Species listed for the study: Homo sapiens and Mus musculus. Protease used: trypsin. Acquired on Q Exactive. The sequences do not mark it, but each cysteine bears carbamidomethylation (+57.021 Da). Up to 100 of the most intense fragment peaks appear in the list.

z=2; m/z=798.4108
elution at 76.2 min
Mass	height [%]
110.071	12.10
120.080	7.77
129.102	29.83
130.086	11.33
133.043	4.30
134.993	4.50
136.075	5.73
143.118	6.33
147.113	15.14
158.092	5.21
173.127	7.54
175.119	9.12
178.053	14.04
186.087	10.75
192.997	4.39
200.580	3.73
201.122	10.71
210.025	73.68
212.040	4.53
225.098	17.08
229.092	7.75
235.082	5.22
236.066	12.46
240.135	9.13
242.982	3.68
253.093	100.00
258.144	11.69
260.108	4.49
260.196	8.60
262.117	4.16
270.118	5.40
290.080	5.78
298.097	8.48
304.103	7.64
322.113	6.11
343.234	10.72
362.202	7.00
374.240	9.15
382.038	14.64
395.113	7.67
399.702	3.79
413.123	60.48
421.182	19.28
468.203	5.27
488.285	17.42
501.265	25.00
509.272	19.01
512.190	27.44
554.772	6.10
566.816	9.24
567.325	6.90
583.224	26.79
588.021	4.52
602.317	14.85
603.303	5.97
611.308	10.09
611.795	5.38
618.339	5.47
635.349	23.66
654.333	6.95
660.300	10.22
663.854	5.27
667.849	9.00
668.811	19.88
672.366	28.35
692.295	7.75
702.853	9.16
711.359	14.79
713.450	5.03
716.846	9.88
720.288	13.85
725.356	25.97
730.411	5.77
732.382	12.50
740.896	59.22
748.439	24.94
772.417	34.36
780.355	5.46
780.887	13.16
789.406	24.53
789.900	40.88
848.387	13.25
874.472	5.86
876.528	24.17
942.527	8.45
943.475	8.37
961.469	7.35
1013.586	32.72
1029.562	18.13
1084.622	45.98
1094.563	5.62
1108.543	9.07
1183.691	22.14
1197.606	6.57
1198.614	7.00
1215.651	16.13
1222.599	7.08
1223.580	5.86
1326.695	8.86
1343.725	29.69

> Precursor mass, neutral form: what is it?
Result 1594.807 Da; calc: (m/z − 1.00728) × 2.

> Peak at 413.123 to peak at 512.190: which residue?
A difference of 99.067 is observed; it matches valine (V), residue mass 99.068.

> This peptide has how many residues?
13 amino acid residues.

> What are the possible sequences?
DHCVAHKLFNNLK (high)

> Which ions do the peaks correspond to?
110.07 = imm H | 120.08 = imm F | 129.10 = y1-H2O | 130.09 = y1-NH3 | 133.04 = imm C(cam) | 147.11 = y1 | 225.10 = a2 | 229.09 = internal-NN | 235.08 = b2-H2O | 253.09 = b2 | 260.11 = internal-CV | 260.20 = y2 | 262.12 = internal-FN | 298.10 = internal-HC | 374.24 = y3 | 395.11 = b3-H2O | 413.12 = b3 | 468.20 = internal-HCVA | 488.29 = y4 | 512.19 = b4 | 554.77 = b9 2+ | 583.22 = b5 | 611.80 = b10 2+ | 635.35 = y5 | 660.30 = b11-NH3 2+ | 663.85 = y11-NH3 2+ | 668.81 = b11 2+ | 672.37 = y11 2+ | 692.30 = a6 | 716.85 = b12-NH3 2+ | 720.29 = b6 | 725.36 = b12 2+ | 732.38 = y12-NH3 2+ | 740.90 = y12 2+ | 748.44 = y6 | 789.41 = prec-H2O 2+ | 789.90 = prec-NH3 2+ | 848.39 = b7 | 876.53 = y7 | 961.47 = b8 | 1013.59 = y8 | 1084.62 = y9 | 1108.54 = b9 | 1183.69 = y10 | 1222.60 = b10 | 1326.70 = y11-NH3 | 1343.73 = y11

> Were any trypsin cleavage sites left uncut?
1 skipped, after K7.